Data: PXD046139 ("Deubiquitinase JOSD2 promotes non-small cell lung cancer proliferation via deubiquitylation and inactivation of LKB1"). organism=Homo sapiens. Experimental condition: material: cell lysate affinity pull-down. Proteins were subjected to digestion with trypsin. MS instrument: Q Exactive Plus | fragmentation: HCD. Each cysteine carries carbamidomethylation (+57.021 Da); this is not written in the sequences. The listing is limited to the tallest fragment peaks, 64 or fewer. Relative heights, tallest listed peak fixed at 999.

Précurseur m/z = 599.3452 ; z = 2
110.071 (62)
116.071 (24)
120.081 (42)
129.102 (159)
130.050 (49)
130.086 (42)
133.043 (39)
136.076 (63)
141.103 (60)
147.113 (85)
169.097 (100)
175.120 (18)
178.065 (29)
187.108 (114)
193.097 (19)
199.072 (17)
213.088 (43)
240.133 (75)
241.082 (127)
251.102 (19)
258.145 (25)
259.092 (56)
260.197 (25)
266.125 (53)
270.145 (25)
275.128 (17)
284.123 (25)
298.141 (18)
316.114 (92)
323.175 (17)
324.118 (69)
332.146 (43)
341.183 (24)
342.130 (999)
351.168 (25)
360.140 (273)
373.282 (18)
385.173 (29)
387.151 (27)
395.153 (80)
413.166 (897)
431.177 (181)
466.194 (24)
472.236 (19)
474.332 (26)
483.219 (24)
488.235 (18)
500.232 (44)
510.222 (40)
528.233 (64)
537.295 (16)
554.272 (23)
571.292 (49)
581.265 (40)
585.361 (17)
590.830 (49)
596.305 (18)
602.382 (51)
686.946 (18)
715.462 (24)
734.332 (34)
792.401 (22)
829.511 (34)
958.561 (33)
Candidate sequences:
1. [-18.0106]-EKENIQTLLK | doubtful, 30%
Observed mass: 1196.676 Da
Ion assignments:
110.071 (62) unknown
116.071 (24) unknown
120.081 (42) unknown
129.102 (159) y1-H2O
130.050 (49) unknown
130.086 (42) y1-NH3
133.043 (39) unknown
136.076 (63) unknown
141.103 (60) unknown
147.113 (85) y1
169.097 (100) unknown
175.120 (18) unknown
178.065 (29) unknown
187.108 (114) unknown
193.097 (19) unknown
199.072 (17) unknown
213.088 (43) unknown
240.133 (75) b2
241.082 (127) unknown
251.102 (19) unknown
258.145 (25) unknown
259.092 (56) unknown
260.197 (25) y2
266.125 (53) unknown
270.145 (25) unknown
275.128 (17) unknown
284.123 (25) unknown
298.141 (18) unknown
316.114 (92) unknown
323.175 (17) unknown
324.118 (69) unknown
332.146 (43) unknown
341.183 (24) a3
342.130 (999) unknown
351.168 (25) b3-H2O
360.140 (273) unknown
373.282 (18) y3
385.173 (29) unknown
387.151 (27) unknown
395.153 (80) unknown
413.166 (897) unknown
431.177 (181) unknown
466.194 (24) b4-NH3
472.236 (19) unknown
474.332 (26) y4
483.219 (24) b4
488.235 (18) unknown
500.232 (44) unknown
510.222 (40) unknown
528.233 (64) unknown
537.295 (16) unknown
554.272 (23) unknown
571.292 (49) unknown
581.265 (40) unknown
585.361 (17) y5-NH3
590.830 (49) parent-NH3^2+
596.305 (18) b5
602.382 (51) y5
686.946 (18) unknown
715.462 (24) y6
734.332 (34) unknown
792.401 (22) unknown
829.511 (34) y7
958.561 (33) y8